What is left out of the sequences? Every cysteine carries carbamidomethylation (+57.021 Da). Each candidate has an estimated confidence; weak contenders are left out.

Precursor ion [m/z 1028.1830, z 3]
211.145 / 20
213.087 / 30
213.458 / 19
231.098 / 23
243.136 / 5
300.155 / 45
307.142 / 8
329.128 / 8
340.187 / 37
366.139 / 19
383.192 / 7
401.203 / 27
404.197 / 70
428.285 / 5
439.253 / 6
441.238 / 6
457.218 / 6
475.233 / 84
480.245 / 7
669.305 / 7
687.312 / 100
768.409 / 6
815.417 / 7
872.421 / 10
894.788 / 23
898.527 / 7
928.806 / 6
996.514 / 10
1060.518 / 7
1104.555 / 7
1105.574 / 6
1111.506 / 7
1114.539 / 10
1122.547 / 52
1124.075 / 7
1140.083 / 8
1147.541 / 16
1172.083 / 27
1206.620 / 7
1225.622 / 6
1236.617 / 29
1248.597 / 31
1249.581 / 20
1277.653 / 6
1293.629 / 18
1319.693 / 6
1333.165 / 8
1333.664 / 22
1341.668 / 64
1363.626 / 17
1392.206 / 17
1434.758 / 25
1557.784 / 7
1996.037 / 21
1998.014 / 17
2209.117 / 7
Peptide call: GLETPIEVGENRPITIDTSSTGKPDAPCK
Est. probability: 99%
PTMs: only the fixed ones
Theoretical neutral mass: 3081.5288 Da
Precursor mass error: -0.5 ppm
Share of listed intensity explained: 74%
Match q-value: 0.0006
Cleavage: one end was not made by the enzyme
Residues whose order the peaks leave open: G1-E3, P5-I6, G9-I16, S20-T21, P24-D25, C28-K29
Peaks accounted for:
| m/z | ion |
|---|---|
| 211.145 | internal PI |
| 213.087 | internal PD |
| 231.098 | internal ET |
| 300.155 | b3 |
| 307.142 | y2 |
| 329.128 | internal APC |
| 340.187 | internal PIE |
| 383.192 | b4-H2O |
| 401.203 | b4 |
| 404.197 | y3 |
| 439.253 | internal PIEV |
| 441.238 | internal LETP |
| 457.218 | internal GENR |
| 475.233 | y4 |
| 480.245 | b5-H2O |
| 669.305 | y6-H2O |
| 687.312 | y6 |
| 815.417 | y7 |
| 872.421 | y8 |
| 1060.518 | y10 |
| 1122.547 | y21^2 |
| 1147.541 | y11 |
| 1172.083 | y22^2 |
| 1236.617 | y23^2 |
| 1248.597 | y12 |
| 1277.653 | b12-H2O |
| 1333.165 | y25-NH3^2 |
| 1333.664 | y25-NH3^2 M+1 |
| 1341.668 | y25^2 |
| 1363.626 | y13 |
| 1392.206 | y26^2 |

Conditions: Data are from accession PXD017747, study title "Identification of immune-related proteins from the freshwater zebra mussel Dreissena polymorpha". Origin (species): Dreissena polymorpha. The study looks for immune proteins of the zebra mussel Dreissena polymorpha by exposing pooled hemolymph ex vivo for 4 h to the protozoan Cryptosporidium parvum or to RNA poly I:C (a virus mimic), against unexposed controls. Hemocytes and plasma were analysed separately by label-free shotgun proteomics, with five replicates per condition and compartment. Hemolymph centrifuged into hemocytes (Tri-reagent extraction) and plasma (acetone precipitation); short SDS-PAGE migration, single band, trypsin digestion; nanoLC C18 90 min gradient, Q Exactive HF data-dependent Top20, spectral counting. The peptides come from proteins digested with trypsin. Acquisition instrument: Q Exactive HF.